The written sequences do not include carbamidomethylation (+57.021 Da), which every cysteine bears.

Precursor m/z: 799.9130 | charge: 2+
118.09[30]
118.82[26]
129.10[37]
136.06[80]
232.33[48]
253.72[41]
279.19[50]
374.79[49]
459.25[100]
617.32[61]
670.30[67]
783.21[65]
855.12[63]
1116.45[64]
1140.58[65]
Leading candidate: KPDNWEIVGTPQSK
Match confidence: 60%
Also possible: none found
Precursor neutral mass: 1597.811 Da
Matched peaks: y4+ at 459.25, y6+ at 617.32, b10+ at 1140.58, y1-H2O+ at 129.10

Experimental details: Proteins were proteolysed with trypsin.